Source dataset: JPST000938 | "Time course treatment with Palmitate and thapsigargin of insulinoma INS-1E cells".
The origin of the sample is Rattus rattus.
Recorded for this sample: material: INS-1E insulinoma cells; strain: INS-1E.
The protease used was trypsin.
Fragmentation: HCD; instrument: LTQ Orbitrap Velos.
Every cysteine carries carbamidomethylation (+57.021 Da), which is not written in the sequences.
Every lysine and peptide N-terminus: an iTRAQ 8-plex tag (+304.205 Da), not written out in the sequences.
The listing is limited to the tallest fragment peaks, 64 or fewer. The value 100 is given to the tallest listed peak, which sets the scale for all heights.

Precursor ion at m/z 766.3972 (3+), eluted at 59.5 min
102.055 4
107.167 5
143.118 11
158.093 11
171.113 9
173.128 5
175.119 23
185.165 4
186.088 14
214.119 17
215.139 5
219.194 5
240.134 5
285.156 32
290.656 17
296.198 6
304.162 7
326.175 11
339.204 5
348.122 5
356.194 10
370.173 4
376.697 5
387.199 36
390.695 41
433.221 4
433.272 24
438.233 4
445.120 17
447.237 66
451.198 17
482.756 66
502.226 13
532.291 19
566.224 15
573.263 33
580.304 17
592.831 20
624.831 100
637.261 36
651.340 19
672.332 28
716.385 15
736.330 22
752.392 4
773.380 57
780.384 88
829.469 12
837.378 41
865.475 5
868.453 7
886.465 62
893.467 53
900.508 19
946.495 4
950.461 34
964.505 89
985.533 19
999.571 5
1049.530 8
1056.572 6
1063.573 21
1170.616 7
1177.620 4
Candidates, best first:
  QM(ox)AEIAVNAVLTVADM(ox)ER [almost certain, 99%]
Chemical formula: C89[13C]7H165N26[15N]O33S2; Precursor mass error: -0.5 ppm; Share of listed intensity explained: 66%; Bond coverage: 17 of 17; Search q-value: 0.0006; From protein: T-complex protein 1 subunit epsilon (Cct5, Q68FQ0)
Assigned peaks:
175.119 → y1 +R
304.162 → y2 +E
451.198 → y3 +M(ox)
566.224 → y4 +D
637.261 → y5 +A
736.330 → y6 +V
837.378 → y7 +T
950.461 → y8 +L
1049.530 → y9 +V
433.272 → b1 +Q
580.304 → b2 +M(ox)
651.340 → b3 +A
780.384 → b4 +E
893.467 → b5 +I
964.505 → b6 +A
1063.573 → b7 +V
1177.620 → b8 +N
158.093 → y1-NH3
387.199 → y3-CH4SO
502.226 → y4-CH4SO
573.263 → y5-CH4SO
672.332 → y6-CH4SO
773.380 → y7-CH4SO
886.465 → y8-CH4SO
985.533 → y9-CH4SO
1056.572 → y10-CH4SO
1170.616 → y11-CH4SO
716.385 → b4-CH4SO
829.469 → b5-CH4SO
900.508 → b6-CH4SO
946.495 → b6-H2O
999.571 → b7-CH4SO
752.392 → a4
865.475 → a5
285.156 → internal AVN
348.122 → internal M(ox)AE
356.194 → internal AVNA
102.055 → Imm-E